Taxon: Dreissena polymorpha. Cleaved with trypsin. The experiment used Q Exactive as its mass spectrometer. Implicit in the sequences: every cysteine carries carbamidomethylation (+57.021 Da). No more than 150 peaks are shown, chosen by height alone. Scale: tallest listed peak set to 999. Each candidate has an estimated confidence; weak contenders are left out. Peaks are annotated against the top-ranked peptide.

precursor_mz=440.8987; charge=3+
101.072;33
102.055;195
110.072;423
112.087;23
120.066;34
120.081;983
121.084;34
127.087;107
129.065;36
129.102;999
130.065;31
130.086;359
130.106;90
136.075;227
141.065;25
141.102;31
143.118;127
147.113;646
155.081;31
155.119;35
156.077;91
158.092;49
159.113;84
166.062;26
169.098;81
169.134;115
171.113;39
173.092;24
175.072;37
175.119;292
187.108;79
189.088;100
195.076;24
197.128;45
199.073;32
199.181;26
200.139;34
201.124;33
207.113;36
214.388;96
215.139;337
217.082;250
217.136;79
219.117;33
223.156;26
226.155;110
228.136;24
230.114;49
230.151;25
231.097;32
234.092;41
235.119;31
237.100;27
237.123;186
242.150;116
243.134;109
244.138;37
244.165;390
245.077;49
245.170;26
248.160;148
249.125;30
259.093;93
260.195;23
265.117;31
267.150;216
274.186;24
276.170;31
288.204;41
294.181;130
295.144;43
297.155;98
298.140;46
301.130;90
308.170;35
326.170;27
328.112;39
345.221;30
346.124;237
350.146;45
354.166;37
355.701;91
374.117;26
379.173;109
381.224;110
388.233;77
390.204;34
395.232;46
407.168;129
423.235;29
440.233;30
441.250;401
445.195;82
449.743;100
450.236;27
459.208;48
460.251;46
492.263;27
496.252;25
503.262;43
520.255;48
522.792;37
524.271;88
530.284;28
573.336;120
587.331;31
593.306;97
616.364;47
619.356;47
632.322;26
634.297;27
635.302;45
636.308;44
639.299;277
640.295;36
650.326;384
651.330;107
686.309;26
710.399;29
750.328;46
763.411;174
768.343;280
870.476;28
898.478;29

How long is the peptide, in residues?
The peptide is 12 residues long.

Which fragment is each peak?
147.113	y(1) +K
244.165	y(2) +P
381.224	y(3) +H
496.252	y(4) +D
593.306	y(5) +P
297.155	y(5)++
650.326	y(6) +G
763.411	y(7) +L
187.108	b(2) +VS
445.195	b(4) +EE
129.102	y(1)-H2O
130.086	y(1)-NH3
226.155	y(2)-H2O
632.322	y(6)-H2O
169.098	b(2)-H2O
298.140	b(3)-H2O
159.113	a(2)
328.112	int(SEE-H2O)
346.124	int(SEE)
350.146	int(PDH)
407.168	int(GPDH)
459.208	int(SEEI)
102.055	E immonium
110.072	H immonium
130.106	y(1)-H2O M+1
245.170	y(2) M+1
651.330	y(6) M+1

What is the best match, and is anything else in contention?
VSEEILGPDHPK (confident)

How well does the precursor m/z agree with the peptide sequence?
m/z (calc) = 440.8980; error = +1.6 ppm.

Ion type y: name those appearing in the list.
y1, y2, y3, y4, y5, y6 and y7.

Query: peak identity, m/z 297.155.
The peak at m/z 297.155 is y(5)++: the last 5 residues (PDHPK), charge 2+.

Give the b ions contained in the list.
b2 and b4.